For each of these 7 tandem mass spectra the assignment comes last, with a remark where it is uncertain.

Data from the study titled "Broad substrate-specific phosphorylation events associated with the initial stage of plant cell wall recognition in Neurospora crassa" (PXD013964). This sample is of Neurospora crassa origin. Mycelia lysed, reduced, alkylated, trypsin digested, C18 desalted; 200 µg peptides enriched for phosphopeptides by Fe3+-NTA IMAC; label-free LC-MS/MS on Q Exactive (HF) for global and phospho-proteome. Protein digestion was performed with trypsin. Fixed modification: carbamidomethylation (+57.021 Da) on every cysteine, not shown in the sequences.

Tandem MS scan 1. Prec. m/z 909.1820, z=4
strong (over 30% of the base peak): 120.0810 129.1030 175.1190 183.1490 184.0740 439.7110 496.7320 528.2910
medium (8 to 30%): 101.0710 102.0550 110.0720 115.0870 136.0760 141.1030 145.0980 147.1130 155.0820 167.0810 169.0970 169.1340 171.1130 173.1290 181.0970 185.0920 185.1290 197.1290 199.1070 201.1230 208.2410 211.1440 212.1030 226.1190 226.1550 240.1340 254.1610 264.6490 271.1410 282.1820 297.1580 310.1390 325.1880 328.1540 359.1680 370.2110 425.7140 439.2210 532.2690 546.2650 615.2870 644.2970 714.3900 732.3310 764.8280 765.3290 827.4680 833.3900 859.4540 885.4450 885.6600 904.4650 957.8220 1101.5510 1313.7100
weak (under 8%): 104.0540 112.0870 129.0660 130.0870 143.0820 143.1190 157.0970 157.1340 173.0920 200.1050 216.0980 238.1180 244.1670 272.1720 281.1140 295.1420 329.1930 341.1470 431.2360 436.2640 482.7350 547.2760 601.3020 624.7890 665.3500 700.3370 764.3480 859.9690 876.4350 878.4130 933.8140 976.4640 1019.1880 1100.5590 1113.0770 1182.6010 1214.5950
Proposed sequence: DSRPTSPHNVSS[+79.9663]PVTYRPM[+15.9949]DPQNFLSVPGAAGR
Conf.: 0.50
Lower-ranked matches: DSRPTSPHNVSSPVTY[+79.9663]RPM[+15.9949]DPQNFLSVPGAAGR (0.20); DSRPTSPHNVS[+79.9663]SPVTYRPM[+15.9949]DPQNFLSVPGAAGR (0.15)
Too few site-determining ions to place the modification firmly.
Protein: Calcium-transporting ATPase (nca-2, Q1K6I5)
Precursor neutral mass: 3632.699 Da
Ions assigned for the first candidate:
- imm. Q, 101.0710
- imm. M, 104.0540
- imm. H, 110.0720
- imm. R-NH3, 112.0870
- imm. F, 120.0810
- imm. Y, 136.0760
- y1, 175.1190
- int(GAA), 200.1050
- int(PGA), 226.1190
- y6++, 264.6490
- int(PGAA), 297.1580
- int(VPGA), 325.1880
- int(DPQ), 341.1470
- b3, 359.1680
- y5, 431.2360
- b8++, 439.7110
- b9++, 496.7320
- y6, 528.2910
- b10++, 546.2650
- b6, 644.2970
- y8, 714.3900
- y9, 827.4680
- b8, 878.4130
- y13, 1313.7100

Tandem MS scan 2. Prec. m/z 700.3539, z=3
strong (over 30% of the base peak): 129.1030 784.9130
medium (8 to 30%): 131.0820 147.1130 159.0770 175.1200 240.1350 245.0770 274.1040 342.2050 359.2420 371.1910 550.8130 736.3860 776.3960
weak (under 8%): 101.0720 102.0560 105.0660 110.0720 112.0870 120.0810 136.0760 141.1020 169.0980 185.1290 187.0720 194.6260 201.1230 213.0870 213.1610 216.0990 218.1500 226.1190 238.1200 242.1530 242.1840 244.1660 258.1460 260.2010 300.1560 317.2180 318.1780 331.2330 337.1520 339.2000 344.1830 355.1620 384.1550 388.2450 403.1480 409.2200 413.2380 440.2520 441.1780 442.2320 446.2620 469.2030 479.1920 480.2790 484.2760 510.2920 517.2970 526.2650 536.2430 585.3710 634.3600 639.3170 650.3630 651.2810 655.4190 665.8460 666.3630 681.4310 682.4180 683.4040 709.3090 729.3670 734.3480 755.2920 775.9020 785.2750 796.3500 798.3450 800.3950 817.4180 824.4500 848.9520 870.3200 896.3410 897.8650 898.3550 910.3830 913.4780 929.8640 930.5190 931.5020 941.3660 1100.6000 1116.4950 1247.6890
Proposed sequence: SADEKPAANDAVLASAAEGRR
Conf.: 0.99
Mods: none
Elemental formula: C85H143N29O33
Error: -0.2 ppm
Backbone bonds with an ion: 10 of 20
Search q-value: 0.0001
Protein: Grp1p (NCU07735, Q7S8Q6)
Precursor neutral mass: 2098.040 Da
Ions assigned:
- imm. E, 102.0560
- imm. R-NH3, 112.0870
- a2, 131.0820
- b2, 159.0770
- y1, 175.1200
- y3++, 194.6260
- int(PAA), 240.1350
- b3, 274.1040
- y3, 388.2450
- b4, 403.1480
- y8++, 409.2200
- int(PAAND), 469.2030
- y11++, 550.8130
- y7-NH3, 729.3670
- y15++, 736.3860
- y16-H2O++, 775.9020
- y16-NH3++, 776.3960
- y16++, 784.9130
- y8-NH3, 800.3950
- y8, 817.4180
- y17++, 848.9520
- y18++, 913.4780
- y9, 930.5190
- y11, 1100.6000

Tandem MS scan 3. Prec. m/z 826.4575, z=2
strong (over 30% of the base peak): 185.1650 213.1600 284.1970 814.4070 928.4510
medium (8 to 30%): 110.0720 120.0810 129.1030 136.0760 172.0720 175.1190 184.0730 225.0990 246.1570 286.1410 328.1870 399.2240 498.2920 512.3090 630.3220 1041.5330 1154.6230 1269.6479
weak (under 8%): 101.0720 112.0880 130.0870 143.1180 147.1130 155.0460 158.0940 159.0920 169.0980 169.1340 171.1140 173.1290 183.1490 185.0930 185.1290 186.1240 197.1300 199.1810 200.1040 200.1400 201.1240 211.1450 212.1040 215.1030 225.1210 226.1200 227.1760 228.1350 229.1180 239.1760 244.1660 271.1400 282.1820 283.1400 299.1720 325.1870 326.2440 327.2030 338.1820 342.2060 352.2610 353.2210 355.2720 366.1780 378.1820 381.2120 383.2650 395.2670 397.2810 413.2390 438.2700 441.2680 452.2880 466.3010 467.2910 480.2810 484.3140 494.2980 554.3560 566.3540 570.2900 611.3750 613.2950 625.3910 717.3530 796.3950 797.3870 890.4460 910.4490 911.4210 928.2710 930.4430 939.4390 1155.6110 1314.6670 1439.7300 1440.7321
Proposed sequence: VLAVDLLNPSPASEAR
Conf.: 0.99
Mods: none
Elemental formula: C72H122N20O24
Error: +3.8 ppm
Backbone bonds with an ion: 11 of 15
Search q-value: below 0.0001
Protein: Small ribosomal subunit protein eS27 (crp-6, Q7RVN2)
Precursor neutral mass: 1650.900 Da
Ions assigned:
- imm. R-NH3, 112.0880
- int(AV-CO), 143.1180
- y1-NH3, 158.0940
- int(PA), 169.0980
- int(AV), 171.1140
- y1, 175.1190
- int(PS), 185.0930
- int(LA), 185.1290
- a2, 185.1650
- int(LL-CO), 199.1810
- int(LN-CO), 200.1400
- int(DL-CO), 201.1240
- int(NP), 212.1040
- b2, 213.1600
- int(VD), 215.1030
- int(LL), 227.1760
- int(LN), 228.1350
- int(DL), 229.1180
- y2, 246.1570
- b3, 284.1970
- int(AVD), 286.1410
- int(LNP), 325.1870
- int(VDL), 328.1870
- a4, 355.2720
- b4, 383.2650
- int(LAVD), 399.2240
- int(LLNP), 438.2700
- int(VDLL), 441.2680
- b5-H2O, 480.2810
- b5, 498.2920
- b6, 611.3750
- y6-NH3, 613.2950
- y6, 630.3220
- y7, 717.3530
- y8-H2O, 796.3950
- y8-NH3, 797.3870
- y8, 814.4070
- y9-NH3, 911.4210
- y9, 928.4510
- y10, 1041.5330
- y11, 1154.6230
- y12, 1269.6479

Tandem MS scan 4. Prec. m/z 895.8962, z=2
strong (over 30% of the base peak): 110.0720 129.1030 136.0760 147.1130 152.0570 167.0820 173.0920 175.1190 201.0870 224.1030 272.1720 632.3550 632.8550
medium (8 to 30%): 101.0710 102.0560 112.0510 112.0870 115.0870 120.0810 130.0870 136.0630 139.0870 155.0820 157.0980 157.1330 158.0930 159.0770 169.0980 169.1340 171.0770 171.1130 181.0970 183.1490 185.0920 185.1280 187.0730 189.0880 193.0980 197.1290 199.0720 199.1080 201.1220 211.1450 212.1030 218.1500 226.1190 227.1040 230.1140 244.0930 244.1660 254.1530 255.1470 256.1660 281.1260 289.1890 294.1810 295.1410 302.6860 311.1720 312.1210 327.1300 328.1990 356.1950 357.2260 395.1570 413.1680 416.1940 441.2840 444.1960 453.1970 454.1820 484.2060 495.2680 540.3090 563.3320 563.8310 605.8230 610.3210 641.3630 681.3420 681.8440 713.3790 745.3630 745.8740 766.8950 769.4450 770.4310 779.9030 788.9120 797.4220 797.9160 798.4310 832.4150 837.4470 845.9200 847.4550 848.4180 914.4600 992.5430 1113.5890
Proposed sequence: [+42.0106]-ADTT[+79.9663]ASDAVVQASYAAK
Conf.: 0.35
Lower-ranked matches: [+42.0106]-ADT[+79.9663]TASDAVVQASYAAK (0.35); [+42.0106]-ADTTAS[+79.9663]DAVVQASYAAK (0.20)
Too few site-determining ions to place the modification firmly.
Protein: Acetyl-CoA carboxylase (NCU08535, Q7SBL5)
Precursor neutral mass: 1789.778 Da
Ions assigned for the first candidate:
- imm. Q, 101.0710
- y1-H2O, 129.1030
- y1-NH3, 130.0870
- imm. Y, 136.0760
- y1, 147.1130
- a2, 201.0870
- y2-NH3, 201.1220
- y2, 218.1500
- y3, 289.1890
- b3-H2O, 312.1210
- b4-H3PO4, 413.1680
- b5-H3PO4, 484.2060
- y6, 610.3210
- y8, 837.4470

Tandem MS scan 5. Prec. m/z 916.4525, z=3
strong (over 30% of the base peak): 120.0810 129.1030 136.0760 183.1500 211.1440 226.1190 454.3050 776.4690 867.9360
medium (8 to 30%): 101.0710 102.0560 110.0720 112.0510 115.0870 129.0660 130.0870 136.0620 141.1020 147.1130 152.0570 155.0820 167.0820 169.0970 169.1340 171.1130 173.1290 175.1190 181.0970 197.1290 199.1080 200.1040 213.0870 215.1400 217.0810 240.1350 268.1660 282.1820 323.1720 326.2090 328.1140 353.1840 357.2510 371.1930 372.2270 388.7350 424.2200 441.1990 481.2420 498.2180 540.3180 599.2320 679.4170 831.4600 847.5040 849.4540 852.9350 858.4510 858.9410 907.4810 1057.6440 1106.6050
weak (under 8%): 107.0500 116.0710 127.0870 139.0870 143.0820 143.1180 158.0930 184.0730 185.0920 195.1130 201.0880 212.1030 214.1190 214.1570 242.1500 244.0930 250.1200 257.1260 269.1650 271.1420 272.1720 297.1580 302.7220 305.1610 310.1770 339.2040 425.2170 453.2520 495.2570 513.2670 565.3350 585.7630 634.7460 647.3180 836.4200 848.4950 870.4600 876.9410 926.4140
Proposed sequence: DDPLGPLGASTPTATDT[+79.9663]PLAPPQPPLK
Conf.: 0.50
Lower-ranked matches: DDPLGPLGAST[+79.9663]PTATDTPLAPPQPPLK (0.20); DDPLGPLGASTPTAT[+79.9663]DTPLAPPQPPLK (0.10); DDPLGPLGAS[+79.9663]TPTATDTPLAPPQPPLK (0.05)
Too few site-determining ions to place the modification firmly.
Protein: Vacuolar protein sorting-associated protein Vps5 (NCU04137, F5HEM8)
Precursor neutral mass: 2746.336 Da
Ions assigned for the first candidate:
- imm. Q, 101.0710
- y1-H2O, 129.1030
- y1-NH3, 130.0870
- y1, 147.1130
- int(LGA), 242.1500
- int(PLG), 268.1660
- int(PLA), 282.1820
- int(PPQ), 323.1720
- b3, 328.1140
- int(PLGA), 339.2040
- y3, 357.2510
- int(TPTA), 371.1930
- y7++, 388.7350
- b4, 441.1990
- y4, 454.3050
- b5, 498.2180
- y5-NH3, 565.3350
- y6, 679.4170
- y7, 776.4690
- b9, 836.4200
- y8, 847.5040
- y18-H3PO4++, 907.4810
- y10, 1057.6440

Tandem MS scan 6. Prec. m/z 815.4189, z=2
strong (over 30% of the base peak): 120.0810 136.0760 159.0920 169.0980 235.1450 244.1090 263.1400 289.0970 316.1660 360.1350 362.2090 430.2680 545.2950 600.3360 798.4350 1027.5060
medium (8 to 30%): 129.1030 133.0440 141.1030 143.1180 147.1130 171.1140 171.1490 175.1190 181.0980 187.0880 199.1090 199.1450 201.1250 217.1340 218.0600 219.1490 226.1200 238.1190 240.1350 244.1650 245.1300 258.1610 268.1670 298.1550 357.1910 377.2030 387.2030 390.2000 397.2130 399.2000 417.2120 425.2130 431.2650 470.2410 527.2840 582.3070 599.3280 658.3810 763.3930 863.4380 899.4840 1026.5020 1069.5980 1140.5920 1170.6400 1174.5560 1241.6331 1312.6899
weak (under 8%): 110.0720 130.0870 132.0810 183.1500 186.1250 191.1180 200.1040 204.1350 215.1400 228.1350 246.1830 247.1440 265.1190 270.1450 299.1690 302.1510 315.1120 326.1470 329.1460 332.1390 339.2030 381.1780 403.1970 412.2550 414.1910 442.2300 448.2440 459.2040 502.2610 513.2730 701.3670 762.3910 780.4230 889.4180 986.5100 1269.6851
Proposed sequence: IGWVGDINTEDPSVK
Conf.: 0.90
Mods: none
Elemental formula: C72H112N18O25
Error: +11.4 ppm
Backbone bonds with an ion: 9 of 14
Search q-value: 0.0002
Protein: Triacylglycerol lipase (NCU06693, Q1K744)
Precursor neutral mass: 1628.823 Da
Ions assigned:
- y1-H2O, 129.1030
- y1-NH3, 130.0870
- a2, 143.1180
- y1, 147.1130
- imm. W, 159.0920
- b2, 171.1140
- y2, 246.1830
- b3, 357.1910
- y4-H2O, 412.2550
- y4, 430.2680
- b5, 513.2730
- y5-H2O, 527.2840
- y5, 545.2950
- y8, 889.4180
- y11, 1174.5560
Probable second peptide in the scan: CGAAVALNDVLPATEK (2+), giving b2 218.0600, b3 289.0970, b4 360.1350, y3 377.2030, y4 448.2440, b5 459.2040, y6 658.3810, y9 986.5100, y11 1170.6400

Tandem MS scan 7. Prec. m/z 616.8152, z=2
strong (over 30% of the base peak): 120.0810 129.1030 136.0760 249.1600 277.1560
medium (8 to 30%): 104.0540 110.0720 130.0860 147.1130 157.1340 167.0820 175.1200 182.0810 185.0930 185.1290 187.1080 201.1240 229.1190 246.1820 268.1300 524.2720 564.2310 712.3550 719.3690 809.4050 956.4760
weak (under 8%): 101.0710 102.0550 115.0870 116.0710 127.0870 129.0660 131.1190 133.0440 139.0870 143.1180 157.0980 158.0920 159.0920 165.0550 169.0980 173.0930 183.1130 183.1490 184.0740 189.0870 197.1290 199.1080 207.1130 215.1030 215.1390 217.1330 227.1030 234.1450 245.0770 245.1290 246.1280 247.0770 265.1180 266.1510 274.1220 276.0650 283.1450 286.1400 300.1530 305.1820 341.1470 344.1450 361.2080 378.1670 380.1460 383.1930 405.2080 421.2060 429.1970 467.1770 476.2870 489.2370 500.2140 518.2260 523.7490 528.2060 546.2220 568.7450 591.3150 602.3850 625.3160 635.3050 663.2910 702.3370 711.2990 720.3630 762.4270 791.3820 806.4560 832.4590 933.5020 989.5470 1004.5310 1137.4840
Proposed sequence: LYFPSTYDVK
Conf.: 0.99
Mods: none
Elemental formula: C60H85N11O17
Error: +2.7 ppm
Backbone bonds with an ion: 8 of 9
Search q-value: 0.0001
Protein: poly(A)-specific ribonuclease (NCU09001, Q7S2W9)
Precursor neutral mass: 1231.616 Da
Ions assigned:
- imm. F, 120.0810
- y1-H2O, 129.1030
- y1-NH3, 130.0860
- imm. Y, 136.0760
- y1, 147.1130
- int(PS-CO), 157.0980
- int(PS-H2O), 167.0820
- int(PS), 185.0930
- int(DV-CO), 187.1080
- int(ST), 189.0870
- int(DV), 215.1030
- int(FP-CO), 217.1330
- int(FP), 245.1290
- y2, 246.1820
- a2, 249.1600
- int(TY), 265.1180
- int(PST-H2O), 268.1300
- b2, 277.1560
- int(PST), 286.1400
- y3, 361.2080
- int(YDV), 378.1670
- int(TYD), 380.1460
- y7++, 405.2080
- int(STYD), 467.1770
- y4, 524.2720
- int(PSTYD), 564.2310
- y5, 625.3160
- y6, 712.3550
- y7, 809.4050
- y8, 956.4760